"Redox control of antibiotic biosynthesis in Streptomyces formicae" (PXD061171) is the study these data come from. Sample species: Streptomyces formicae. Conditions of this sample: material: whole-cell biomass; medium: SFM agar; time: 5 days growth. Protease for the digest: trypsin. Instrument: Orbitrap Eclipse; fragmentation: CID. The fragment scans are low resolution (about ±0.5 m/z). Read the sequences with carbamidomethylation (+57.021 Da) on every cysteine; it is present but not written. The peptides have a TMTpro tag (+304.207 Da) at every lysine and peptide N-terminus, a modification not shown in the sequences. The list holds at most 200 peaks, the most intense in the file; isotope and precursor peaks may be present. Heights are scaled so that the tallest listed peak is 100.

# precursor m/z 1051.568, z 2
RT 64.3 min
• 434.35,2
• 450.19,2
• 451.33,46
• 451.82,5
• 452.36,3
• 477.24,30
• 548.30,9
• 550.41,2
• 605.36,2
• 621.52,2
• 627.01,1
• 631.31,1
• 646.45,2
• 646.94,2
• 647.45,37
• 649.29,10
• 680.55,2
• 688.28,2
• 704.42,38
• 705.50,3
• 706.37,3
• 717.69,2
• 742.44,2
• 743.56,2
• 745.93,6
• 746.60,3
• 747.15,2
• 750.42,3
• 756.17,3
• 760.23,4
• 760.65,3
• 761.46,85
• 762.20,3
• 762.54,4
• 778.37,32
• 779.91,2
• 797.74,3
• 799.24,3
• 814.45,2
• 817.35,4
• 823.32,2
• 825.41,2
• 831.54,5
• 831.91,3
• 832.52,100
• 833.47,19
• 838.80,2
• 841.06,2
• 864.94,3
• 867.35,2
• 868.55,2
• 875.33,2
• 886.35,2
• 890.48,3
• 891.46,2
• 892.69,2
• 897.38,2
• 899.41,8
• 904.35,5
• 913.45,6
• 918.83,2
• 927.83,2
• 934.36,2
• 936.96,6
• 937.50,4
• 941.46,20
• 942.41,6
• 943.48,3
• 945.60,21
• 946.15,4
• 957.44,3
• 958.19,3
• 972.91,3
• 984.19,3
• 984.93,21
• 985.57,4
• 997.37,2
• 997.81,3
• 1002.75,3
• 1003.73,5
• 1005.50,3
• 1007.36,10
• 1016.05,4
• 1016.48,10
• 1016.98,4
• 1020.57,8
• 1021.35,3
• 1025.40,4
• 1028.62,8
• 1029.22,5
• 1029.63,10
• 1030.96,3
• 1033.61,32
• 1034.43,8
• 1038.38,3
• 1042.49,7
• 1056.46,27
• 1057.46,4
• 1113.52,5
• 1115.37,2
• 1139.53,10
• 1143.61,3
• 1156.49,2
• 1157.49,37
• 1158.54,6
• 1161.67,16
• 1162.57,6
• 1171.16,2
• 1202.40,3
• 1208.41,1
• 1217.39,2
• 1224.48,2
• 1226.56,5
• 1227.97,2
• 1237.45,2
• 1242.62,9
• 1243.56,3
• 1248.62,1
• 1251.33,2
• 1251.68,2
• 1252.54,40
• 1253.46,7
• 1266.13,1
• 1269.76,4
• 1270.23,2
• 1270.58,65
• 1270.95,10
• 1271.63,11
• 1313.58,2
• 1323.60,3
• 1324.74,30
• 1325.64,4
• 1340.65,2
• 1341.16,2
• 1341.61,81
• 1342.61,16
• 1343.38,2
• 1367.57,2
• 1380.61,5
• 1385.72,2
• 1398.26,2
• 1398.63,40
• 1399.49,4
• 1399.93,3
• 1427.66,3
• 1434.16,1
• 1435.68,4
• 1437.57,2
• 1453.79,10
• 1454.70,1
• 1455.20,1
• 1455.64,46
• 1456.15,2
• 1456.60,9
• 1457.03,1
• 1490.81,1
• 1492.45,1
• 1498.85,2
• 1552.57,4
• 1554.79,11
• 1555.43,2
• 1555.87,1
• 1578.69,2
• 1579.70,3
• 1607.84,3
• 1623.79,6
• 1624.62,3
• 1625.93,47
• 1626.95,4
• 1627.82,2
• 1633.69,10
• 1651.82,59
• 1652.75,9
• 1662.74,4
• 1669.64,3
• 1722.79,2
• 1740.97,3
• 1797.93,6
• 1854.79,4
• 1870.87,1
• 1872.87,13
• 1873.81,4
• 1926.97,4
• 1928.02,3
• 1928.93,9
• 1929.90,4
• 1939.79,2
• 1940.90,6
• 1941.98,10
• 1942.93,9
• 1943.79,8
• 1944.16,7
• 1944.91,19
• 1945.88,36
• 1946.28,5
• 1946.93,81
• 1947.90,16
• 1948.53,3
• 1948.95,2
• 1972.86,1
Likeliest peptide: GDATEYN(deam)TIAGGPVK (confidence 99%)
Modified residues: deamidation on N7
Molecular formula: C80[13C]14H150N18[15N]4O31
Theoretical neutral mass: 2101.1188 Da
Intensity explained: 62%
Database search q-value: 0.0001
Observed mass: 2101.121 Da
Order not shown by the fragments: P13-V14
Fragment ions:
451.33  y1
477.24  b2
548.30  b3
647.45  y3
649.29  b4
704.42  y4
705.50  y4 13C
750.42  a5
761.46  y5
778.37  b5
832.52  y6
833.47  y6 13C
913.45  a6
941.46  b6
942.41  b6 13C
945.60  y7
1028.62  y8-18
1029.63  y8-17
1038.38  b7-18
1056.46  b7
1057.46  b7 13C
1139.53  b8-18
1143.61  y9-18
1157.49  b8
1158.54  b8 13C
1161.67  y9
1162.57  y9 13C
1242.62  a9
1252.54  b9-18
1253.46  b9-18 13C
1270.58  b9
1323.60  b10-18
1324.74  y10
1325.64  y10 13C
1341.61  b10
1342.61  b10 13C
1380.61  b11-18
1398.63  b11
1399.49  b11 13C
1427.66  a12
1435.68  y11-18
1437.57  b12-18
1453.79  y11
1454.70  y11 13C
1455.64  b12
1554.79  y12
1607.84  y13-18
1623.79  a14
1625.93  y13
1626.95  y13 13C
1633.69  b14-18
1651.82  b14
1652.75  b14 13C
1740.97  y14